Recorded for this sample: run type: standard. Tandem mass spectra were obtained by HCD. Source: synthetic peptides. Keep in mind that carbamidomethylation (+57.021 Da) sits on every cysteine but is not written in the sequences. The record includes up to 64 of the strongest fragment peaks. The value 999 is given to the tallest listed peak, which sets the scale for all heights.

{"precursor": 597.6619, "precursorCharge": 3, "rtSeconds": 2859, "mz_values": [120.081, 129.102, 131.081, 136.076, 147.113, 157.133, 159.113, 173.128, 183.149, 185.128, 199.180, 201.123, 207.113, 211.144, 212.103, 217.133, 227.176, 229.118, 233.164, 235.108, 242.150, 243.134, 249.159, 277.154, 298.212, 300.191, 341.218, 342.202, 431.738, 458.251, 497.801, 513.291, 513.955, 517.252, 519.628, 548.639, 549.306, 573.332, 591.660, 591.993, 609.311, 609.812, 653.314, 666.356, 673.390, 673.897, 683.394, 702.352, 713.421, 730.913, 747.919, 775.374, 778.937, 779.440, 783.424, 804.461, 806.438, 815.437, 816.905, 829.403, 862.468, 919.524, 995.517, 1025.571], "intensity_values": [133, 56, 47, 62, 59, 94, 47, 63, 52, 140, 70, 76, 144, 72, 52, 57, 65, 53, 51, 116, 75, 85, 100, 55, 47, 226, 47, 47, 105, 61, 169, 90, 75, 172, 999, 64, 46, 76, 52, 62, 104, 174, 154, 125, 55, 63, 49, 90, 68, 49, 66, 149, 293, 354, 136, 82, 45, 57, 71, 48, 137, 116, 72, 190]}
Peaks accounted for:
- y3 +PWR, 458.25
- y7, 862.47
- y7 2+, 431.74
- y10 2+ +VAL, 573.33
- y12 2+ +SL, 673.39
- y14 2+ +PN, 778.94
- y14 3+, 519.63
- y15 3+ +S, 548.64
- b2 +FS, 235.11
- a2, 207.11
- parent-H2O 3+, 591.66
- immonium F, 120.08
- parent-H2O 3+ M+1, 591.99
- y12 2+ M+1, 673.90
- y14 2+ M+1, 779.44
Ranked matches:
  FSPNSLVALPGHIPWR (90%)
Modifications: none | Mass error: +0.6 ppm | Explained intensity: 39% | Cleavages seen: 6 of 15 | Precursor neutral mass: 1789.964 Da